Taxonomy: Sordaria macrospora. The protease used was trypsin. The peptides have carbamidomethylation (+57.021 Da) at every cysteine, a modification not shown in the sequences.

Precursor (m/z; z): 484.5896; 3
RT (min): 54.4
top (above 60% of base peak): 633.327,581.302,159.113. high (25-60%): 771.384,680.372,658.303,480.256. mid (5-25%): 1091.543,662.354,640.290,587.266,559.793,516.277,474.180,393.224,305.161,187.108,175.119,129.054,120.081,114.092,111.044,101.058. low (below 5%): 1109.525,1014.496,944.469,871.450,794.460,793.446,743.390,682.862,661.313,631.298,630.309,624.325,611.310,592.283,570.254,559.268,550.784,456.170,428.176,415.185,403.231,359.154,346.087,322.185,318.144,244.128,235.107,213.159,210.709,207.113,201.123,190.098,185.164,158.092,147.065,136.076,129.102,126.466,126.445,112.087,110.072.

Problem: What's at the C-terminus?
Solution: Arginine (R).

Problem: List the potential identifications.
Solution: SVFSTLREELDR 0.95

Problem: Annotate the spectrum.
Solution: 112.087: imm R-NH3; 120.081: imm F; 158.092: y1-NH3; 159.113: a2; 175.119: y1; 187.108: b2; 207.113: int(FS-CO); 235.107: int(FS); 403.231: y3; 516.277: y8²⁺; 550.784: y9-H2O²⁺; 559.793: y9²⁺; 624.325: y10-H2O²⁺; 633.327: y10²⁺; 661.313: y5; 682.862: y11²⁺
Probably co-isolated: KDDDIAIVTSAFR/3 at m/z 484.26, with 244.128: b2; 322.185: y2; 359.154: b3; 393.224: y3; 474.180: b4; 480.256: y4; 581.302: y5; 587.266: b5; 658.303: b6; 680.372: y6; 771.384: b7